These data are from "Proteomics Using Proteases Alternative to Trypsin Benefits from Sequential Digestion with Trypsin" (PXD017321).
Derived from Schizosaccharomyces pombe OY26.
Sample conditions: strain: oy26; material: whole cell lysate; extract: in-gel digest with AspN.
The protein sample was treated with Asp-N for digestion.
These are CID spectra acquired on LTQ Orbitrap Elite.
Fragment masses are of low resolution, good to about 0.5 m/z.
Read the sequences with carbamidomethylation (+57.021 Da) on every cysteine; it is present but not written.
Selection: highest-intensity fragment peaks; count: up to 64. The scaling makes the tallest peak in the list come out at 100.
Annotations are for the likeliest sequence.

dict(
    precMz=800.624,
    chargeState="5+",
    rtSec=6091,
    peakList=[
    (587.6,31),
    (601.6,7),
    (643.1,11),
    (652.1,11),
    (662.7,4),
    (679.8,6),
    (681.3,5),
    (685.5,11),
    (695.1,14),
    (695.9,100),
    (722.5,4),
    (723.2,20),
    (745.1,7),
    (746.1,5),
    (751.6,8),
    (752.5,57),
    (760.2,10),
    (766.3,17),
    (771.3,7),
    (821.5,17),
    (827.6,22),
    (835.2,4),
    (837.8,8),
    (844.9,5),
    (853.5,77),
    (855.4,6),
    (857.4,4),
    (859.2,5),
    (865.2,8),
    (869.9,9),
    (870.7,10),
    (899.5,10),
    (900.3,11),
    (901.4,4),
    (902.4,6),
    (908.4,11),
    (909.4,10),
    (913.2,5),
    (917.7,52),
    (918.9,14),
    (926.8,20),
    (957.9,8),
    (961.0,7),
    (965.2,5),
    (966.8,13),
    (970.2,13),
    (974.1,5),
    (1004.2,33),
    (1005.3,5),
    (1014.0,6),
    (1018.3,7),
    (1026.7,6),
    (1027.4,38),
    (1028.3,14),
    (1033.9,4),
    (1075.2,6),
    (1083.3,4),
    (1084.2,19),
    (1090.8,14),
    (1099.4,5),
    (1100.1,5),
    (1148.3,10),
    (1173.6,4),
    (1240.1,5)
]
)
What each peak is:
ion	m/z
y5	601.6
y10	1173.6
y10(2+)	587.6
y11(2+)	652.1
y15(2+)	853.5
y17(2+)	974.1
b15(2+)	869.9
b16(2+)	926.8
b17(2+)	970.2
b18(2+)	1027.4
b20(2+)	1148.3
b6-18 or b18(3+)	685.5
y16(2+) or b16-18(2+)	917.7
Peptide call: DFAKKLEAKSQLESYISNIETTISEPNVMMKLKRG (90%)
Modifications: none
Molecular formula: C175H292N46O56S2
Calculated monoisotopic mass: 3998.0857 Da
Share of listed intensity explained: 32%
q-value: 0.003
Source protein: Ribosome-associated molecular chaperone sks2 (sks2, Q10284)
Location: 534-568